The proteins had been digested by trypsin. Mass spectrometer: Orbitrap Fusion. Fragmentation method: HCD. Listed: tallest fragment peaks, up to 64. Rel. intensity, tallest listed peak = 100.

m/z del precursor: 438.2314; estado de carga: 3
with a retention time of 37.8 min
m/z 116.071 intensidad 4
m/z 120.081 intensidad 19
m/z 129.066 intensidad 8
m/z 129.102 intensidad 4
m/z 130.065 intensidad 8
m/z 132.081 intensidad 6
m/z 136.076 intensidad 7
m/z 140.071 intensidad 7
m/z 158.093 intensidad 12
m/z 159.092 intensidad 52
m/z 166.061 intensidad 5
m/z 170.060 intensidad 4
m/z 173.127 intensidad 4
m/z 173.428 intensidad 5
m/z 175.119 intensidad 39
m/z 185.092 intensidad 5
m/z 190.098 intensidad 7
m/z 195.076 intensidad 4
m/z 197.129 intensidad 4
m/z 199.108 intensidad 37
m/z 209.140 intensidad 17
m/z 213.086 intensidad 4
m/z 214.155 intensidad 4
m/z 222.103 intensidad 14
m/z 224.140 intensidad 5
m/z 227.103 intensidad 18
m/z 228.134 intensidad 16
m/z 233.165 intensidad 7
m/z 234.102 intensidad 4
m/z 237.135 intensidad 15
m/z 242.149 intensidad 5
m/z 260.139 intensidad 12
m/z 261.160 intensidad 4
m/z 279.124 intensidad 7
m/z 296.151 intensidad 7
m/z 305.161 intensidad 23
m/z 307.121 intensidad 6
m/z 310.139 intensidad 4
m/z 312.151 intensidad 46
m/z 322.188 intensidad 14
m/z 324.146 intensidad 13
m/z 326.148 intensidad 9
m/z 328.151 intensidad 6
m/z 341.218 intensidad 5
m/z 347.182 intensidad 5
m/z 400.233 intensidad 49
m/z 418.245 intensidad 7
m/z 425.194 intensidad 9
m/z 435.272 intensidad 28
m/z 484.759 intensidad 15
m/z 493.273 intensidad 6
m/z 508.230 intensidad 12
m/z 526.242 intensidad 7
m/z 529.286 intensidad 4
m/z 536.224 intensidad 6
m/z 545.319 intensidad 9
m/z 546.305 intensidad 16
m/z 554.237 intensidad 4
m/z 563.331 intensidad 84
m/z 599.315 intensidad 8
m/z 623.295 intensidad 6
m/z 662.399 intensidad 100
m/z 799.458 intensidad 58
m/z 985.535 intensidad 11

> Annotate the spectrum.
662.399 = y5; 563.331 = y4; 799.458 = y6; 159.092 = imm. W; 400.233 = y6^2+; 175.119 = y1; 199.108 = a2; 435.272 = y3; 305.161 = y2-17; 120.081 = imm. F; 227.103 = b2; 209.140 = internal-HV-28; 546.305 = y4-17; 228.134 = internal-VQ; 484.759 = y7-17^2+; 237.135 = internal-HV; 322.188 = y2; 324.146 = internal-WH; 158.093 = y1-17; 985.535 = y7; 326.148 = b5^2+; 545.319 = y4-18; 425.194 = internal-TWH; 599.315 = y9-18^2+; 418.245 = y3-17; 233.165 = internal-LF-28; 296.151 = internal-WH-28; 493.273 = y7^2+; 328.151 = b3; 341.218 = internal-VQL; 242.149 = internal-QL; 554.237 = internal-ETWH; 261.160 = internal-LF; 310.139 = b3-18; 214.155 = internal-QL-28

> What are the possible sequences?
PETWHVQLFR, 99%